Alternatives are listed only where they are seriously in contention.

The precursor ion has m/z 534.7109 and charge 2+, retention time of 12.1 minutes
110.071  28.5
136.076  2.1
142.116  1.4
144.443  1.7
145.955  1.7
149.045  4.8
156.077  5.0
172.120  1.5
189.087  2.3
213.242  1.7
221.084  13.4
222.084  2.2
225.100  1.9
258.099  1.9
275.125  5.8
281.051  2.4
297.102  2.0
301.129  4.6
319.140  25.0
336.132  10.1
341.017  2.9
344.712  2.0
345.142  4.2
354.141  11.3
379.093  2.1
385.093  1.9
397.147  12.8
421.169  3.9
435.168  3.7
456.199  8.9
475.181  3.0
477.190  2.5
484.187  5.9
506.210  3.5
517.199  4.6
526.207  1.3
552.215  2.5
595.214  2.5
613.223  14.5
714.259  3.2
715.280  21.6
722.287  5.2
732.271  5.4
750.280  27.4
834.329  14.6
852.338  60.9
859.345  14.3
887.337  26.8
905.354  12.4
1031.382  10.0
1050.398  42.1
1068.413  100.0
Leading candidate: TDHGSDHHY
Est. probability: 0.99
Not ruled out: -
Modified residues: none
Precursor error: +1.5 ppm
Matched intensity: 75%
Bond coverage: 6 of 8
Protein match: RNA-binding protein 7 (RBM7, Q9Y580)
Precursor neutral mass: 1067.407 Da
Residues the ladder does not order: G4-D6
Ions assigned: 110.071 imm H, 136.076 imm Y, 189.087 a2, 275.125 int(HH), 301.129 y2-H2O, 319.140 y2, 336.132 b3-H2O, 354.141 b3, 397.147 int(DHGS), 435.168 b8-H2O^2, 456.199 y3, 475.181 y8-H2O^2, 484.187 y8^2, 595.214 b6-H2O, 613.223 b6, 715.280 y6, 722.287 a7, 732.271 b7-H2O, 750.280 b7, 834.329 y7-H2O, 852.338 y7, 859.345 a8, 887.337 b8, 1068.413 precursor

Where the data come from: The sample was taken from Homo sapiens. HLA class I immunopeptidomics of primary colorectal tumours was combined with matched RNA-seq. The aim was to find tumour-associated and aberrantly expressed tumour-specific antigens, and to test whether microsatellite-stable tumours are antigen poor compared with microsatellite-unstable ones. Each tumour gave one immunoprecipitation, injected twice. Recorded for this sample: material: primary tumor tissue (colon); clinical group: colorectal signet ring cell carcinoma; extract: HLA class I peptides (W6/32 immunoprecipitation). Keep in mind that nobody digested this sample with a protease before measuring it. MS used: Orbitrap Ascend.